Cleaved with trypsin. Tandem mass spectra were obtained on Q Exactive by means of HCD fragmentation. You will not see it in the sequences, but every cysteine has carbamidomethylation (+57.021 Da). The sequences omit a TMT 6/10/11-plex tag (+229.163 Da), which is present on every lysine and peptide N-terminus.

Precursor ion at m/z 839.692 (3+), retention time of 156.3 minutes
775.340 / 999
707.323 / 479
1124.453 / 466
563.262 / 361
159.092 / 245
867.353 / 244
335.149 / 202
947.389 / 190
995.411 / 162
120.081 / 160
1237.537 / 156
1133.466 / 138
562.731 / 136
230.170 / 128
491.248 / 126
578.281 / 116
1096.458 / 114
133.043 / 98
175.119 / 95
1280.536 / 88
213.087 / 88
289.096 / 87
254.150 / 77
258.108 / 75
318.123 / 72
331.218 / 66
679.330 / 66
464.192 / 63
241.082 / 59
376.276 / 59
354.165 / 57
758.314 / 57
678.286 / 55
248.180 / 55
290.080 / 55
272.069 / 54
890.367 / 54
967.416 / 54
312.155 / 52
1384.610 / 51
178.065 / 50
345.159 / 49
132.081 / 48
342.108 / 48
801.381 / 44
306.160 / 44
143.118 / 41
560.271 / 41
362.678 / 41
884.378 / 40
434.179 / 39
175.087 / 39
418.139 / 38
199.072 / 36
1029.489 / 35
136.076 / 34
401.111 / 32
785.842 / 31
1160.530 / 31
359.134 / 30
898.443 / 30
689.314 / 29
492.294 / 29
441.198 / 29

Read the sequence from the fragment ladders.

The neutral mass calculated from the precursor m/z 839.692 and charge 3+ is 2516.054 Da.

y-ion ladder, read starting at the C-terminus, from H2O plus a proton (19.018):
y1 175.119: +156.101 = R
y2 335.149: +160.030 = C(+57.02)
y3 464.192: +129.043 = E
y4 563.262: +99.070 = V
y5 678.286: +115.024 = D
y6 775.340: +97.054 = P
y7 890.367: +115.027 = D
y8 947.389: +57.022 = G
y9 1133.466: +186.077 = W
y10 1280.536: +147.070 = F
Whole peptide (MH+) minus the last y ion: 1236.53 = a gap that this step does not resolve

b series | from N-terminus | start H+ (1.007):
b1 331.218: +330.211 = T with the terminal +229.16
b2 491.248: +160.030 = C(+57.02)
b3 578.281: +87.033 = S
b4 707.323: +129.042 = E
b5 867.353: +160.030 = C(+57.02)
b6 995.411: +128.058 = Q
b7 1124.453: +129.042 = E
b8 1237.537: +113.084 = L/I
b9 1384.610: +147.073 = F

The peptide that matches is TCSECQELFWGDPDVECR, with a calculated mass of 2516.061 Da. These steps cannot tell L from I.

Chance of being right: 0.99
Fragment matches:
y1: 175.119
y2: 335.149
y3: 464.192
y4: 563.262
y5: 678.286
y6: 775.340
y7: 890.367
y8: 947.389
y9: 1133.466
y10: 1280.536
b1: 331.218
b2: 491.248
b3: 578.281
b4: 707.323
b5: 867.353
b6: 995.411
b7: 1124.453
b8: 1237.537
b9: 1384.610
y2-NH3: 318.123
y6-NH3: 758.314
b3-H2O: 560.271
b4-H2O: 689.314
a4: 679.330
a6: 967.416
a7: 1096.458
internal DP: 213.087
internal QE: 258.108
internal EC-H2O: 272.069
internal CQ: 289.096
internal EC: 290.080
internal PDV: 312.155
internal WGD: 359.134
internal ECQ: 418.139
internal PDVE: 441.198
F immonium: 120.081
C(cam) immonium: 133.043
W immonium: 159.092
intact tag: 230.170